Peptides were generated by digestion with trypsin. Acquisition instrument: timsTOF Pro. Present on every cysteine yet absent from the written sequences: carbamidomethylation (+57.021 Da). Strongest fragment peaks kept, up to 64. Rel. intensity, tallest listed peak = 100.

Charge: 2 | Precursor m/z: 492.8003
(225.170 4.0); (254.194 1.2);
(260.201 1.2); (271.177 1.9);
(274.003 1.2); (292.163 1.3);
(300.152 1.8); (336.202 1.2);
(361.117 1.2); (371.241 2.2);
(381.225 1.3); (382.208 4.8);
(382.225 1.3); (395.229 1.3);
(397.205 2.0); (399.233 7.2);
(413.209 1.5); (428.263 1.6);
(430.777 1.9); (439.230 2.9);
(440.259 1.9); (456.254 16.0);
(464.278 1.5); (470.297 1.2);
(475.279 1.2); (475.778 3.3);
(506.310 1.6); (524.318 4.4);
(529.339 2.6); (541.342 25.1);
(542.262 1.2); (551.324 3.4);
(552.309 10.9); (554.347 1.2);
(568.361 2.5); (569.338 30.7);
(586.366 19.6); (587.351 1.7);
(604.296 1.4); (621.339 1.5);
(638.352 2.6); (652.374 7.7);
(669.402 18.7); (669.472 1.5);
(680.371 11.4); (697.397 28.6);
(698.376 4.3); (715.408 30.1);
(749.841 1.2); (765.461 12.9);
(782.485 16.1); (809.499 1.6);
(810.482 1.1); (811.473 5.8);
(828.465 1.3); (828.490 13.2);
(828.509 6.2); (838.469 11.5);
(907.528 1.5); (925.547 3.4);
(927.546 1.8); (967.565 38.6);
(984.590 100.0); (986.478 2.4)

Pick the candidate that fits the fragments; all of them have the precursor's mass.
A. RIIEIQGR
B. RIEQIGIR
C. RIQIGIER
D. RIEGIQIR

RIEGIQIR, choice D.

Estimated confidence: 0.99
Identified fragments: 529.339 [y4], 586.366 [y5], 715.408 [y6], 828.490 [y7], 399.233 [b3], 456.254 [b4], 569.338 [b5], 697.397 [b6], 810.482 [b7], 271.177 [y2-NH3], 698.376 [y6-NH3], 811.473 [y7-NH3], 381.225 [b3-H2O], 382.208 [b3-NH3], 439.230 [b4-NH3], 551.324 [b5-H2O], 552.309 [b5-NH3], 680.371 [b6-NH3], 371.241 [a3], 428.263 [a4], 541.342 [a5], 669.402 [a6], 782.485 [a7], 984.590 [p], 300.152 [internal IEG]